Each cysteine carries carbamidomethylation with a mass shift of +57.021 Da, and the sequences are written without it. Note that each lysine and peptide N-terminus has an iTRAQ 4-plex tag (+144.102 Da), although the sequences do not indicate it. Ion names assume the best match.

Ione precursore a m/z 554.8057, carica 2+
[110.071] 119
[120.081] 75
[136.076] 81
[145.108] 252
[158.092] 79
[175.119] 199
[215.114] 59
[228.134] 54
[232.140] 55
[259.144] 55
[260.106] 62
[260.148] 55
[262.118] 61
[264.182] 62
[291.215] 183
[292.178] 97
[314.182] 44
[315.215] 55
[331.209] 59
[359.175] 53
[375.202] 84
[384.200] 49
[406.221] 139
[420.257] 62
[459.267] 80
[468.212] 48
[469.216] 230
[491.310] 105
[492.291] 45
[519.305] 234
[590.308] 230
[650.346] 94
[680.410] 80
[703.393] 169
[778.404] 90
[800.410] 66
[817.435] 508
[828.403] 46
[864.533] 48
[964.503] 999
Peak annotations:
| m/z | ion |
|---|---|
| 120.081 | imm. F |
| 145.108 | tag ion |
| 158.092 | y1-NH3 |
| 175.119 | y1 |
| 215.114 | y2-NH3 |
| 228.134 | NL internal |
| 232.140 | y2 |
| 260.106 | MQ internal |
| 264.182 | a1 |
| 292.178 | b1 |
| 314.182 | y3-NH3 |
| 331.209 | y3 |
| 359.175 | NLM internal |
| 406.221 | b2 |
| 459.267 | y4 |
| 491.310 | a3 |
| 519.305 | b3 |
| 590.308 | y5 |
| 650.346 | b4 |
| 703.393 | y6 |
| 778.404 | b5 |
| 800.410 | y7-NH3 |
| 817.435 | y7 |
Possible peptides:
1. FNLMQVGR - 99%
Mods: only the fixed ones
Precursor error: -1.1 ppm
From protein: GTPase-activating protein and VPS9 domain-containing protein 1 (Gapvd1, Q6PAR5)
Location: 339-346
Protein's organism: Mus musculus
Stretches of unproven order: none

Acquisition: Species of origin: Mus musculus. Recorded for this sample: material: sperm; itraq mix: Cmtm4 knockout and wild type. The peptides result from digestion with trypsin. For these measurements the instrument was Q Exactive.